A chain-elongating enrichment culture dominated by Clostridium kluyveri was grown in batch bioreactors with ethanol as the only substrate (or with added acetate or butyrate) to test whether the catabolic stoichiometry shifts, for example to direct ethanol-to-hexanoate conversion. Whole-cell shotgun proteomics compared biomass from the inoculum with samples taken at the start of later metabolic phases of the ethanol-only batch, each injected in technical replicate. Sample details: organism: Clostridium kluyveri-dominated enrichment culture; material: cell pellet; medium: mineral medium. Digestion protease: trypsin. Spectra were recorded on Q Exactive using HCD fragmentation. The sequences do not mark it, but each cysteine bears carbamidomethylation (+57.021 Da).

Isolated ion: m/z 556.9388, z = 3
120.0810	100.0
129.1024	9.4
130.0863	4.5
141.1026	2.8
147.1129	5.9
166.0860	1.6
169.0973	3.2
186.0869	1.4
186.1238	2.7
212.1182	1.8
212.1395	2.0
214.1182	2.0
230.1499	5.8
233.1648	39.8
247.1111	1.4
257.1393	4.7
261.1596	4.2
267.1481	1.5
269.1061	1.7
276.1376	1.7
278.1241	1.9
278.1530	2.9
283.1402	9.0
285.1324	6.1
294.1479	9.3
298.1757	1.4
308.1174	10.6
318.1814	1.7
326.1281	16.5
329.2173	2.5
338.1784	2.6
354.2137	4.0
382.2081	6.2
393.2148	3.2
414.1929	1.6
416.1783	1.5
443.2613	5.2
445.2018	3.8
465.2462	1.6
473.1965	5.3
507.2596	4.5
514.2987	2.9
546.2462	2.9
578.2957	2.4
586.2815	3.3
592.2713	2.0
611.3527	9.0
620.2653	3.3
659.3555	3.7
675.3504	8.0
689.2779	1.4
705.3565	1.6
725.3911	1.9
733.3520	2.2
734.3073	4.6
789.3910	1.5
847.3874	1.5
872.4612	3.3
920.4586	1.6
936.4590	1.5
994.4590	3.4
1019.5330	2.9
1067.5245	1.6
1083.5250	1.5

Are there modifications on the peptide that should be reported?
Yes. To report: oxidation on M13.

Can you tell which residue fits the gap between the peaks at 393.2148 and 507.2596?
The gap equals 114.0448 and corresponds to asparagine (N), which has a residue mass of 114.0429.

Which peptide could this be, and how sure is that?
FIGMHFFNPANVM(ox)K
Estimated confidence: very high, 99%

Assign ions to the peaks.
Imm-F (120.0810) | y1-18 (129.1024) | y1-17 (130.0863) | PA-28 internal (141.1026) | y1 (147.1129) | PA internal (169.0973) | AN internal (186.0869) | NV-28 internal (186.1238) | NV internal (214.1182) | y2-64 (230.1499) | a2 (233.1648) | VM(ox) internal (247.1111) | HF-28 internal (257.1393) | b2 (261.1596) | MH internal (269.1061) | y2-18 (276.1376) | NPA internal (283.1402) | HF internal (285.1324) | y2 (294.1479) | b3 (318.1814) | GMH internal (326.1281) | y3-64 (329.2173) | y6^2 (338.1784) | PANV internal (382.2081) | y3 (393.2148) | y4-64 (443.2613) | GMHF internal (473.1965) | y4 (507.2596) | y5-64 (514.2987) | HFFN internal (546.2462) | y5 (578.2957) | b5 (586.2815) | y6-64 (611.3527) | y6 (675.3504) | a6 (705.3565) | y7-64 (725.3911) | b6 (733.3520) | y7 (789.3910) | y8-64 (872.4612) | y8 (936.4590) | b8 (994.4590) | y9-64 (1019.5330) | y9 (1083.5250)

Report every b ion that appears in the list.
b2, b3, b5, b6 and b8.

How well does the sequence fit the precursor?
That is an error of -0.4 ppm, since the calculated m/z is 556.9390.

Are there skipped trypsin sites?
There are none.

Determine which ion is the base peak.
The peak at m/z 120.0810 comes from Imm-F, that is, the immonium ion of phenylalanine.